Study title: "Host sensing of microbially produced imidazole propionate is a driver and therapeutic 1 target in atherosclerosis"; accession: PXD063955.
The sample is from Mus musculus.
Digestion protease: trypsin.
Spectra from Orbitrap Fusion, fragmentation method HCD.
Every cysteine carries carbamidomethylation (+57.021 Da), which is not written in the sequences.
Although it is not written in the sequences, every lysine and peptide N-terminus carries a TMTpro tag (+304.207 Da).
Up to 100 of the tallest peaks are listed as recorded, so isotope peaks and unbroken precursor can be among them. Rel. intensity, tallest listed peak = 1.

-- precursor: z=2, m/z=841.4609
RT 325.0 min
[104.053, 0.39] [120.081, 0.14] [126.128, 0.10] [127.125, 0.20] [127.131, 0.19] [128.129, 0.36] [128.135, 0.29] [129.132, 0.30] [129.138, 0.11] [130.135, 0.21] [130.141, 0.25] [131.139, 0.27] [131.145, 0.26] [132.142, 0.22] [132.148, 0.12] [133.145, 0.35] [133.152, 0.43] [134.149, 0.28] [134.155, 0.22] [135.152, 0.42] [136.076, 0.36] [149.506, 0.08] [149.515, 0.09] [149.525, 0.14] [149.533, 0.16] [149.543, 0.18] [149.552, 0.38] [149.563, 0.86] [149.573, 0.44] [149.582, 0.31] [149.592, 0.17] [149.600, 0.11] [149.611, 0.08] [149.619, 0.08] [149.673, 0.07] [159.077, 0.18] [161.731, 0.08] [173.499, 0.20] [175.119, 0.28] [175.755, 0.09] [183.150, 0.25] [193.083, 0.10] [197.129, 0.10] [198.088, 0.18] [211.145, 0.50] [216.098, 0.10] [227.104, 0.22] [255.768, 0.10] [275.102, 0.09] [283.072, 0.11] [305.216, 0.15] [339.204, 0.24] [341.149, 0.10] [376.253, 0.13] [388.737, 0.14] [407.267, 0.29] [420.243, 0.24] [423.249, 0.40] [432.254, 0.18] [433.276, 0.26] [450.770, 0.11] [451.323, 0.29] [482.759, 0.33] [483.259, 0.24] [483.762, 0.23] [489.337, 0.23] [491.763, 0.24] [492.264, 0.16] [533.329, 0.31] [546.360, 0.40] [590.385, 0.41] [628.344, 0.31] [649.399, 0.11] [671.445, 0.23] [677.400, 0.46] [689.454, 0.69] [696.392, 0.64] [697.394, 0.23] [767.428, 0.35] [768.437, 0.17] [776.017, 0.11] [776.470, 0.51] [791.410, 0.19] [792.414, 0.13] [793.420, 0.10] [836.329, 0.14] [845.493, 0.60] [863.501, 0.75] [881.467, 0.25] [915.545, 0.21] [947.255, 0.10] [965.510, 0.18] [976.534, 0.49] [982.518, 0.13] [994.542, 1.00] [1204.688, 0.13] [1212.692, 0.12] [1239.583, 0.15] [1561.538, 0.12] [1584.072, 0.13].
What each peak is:
  193.083 y2
  433.276 b1
  546.360 b2
  677.400 b3
  776.470 b4
  863.501 b5
  994.542 b6
  1204.688 b8
  845.493 b5-H2O
  976.534 b6-H2O
  104.053 M immonium
  305.216 tag ion
  126.128 reporter
  127.125 reporter
  127.131 reporter
  128.129 reporter
  128.135 reporter
  129.132 reporter
  129.138 reporter
  130.135 reporter
  130.141 reporter
  131.139 reporter
  131.145 reporter
  132.142 reporter
  132.148 reporter
  133.145 reporter
  133.152 reporter
  134.149 reporter
  134.155 reporter
  135.152 reporter
Shortlist:
#1 QLMVSMPLLTASS [firm, 99%]
Error: -2.5 ppm | Cleavages seen: 8 of 12 | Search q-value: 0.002 | Protein match: PIH1 domain-containing protein 1 (Pih1d1, Q9CQJ2) | Residues: 278-290 | Order taken from the database: P7-L8, L9-A11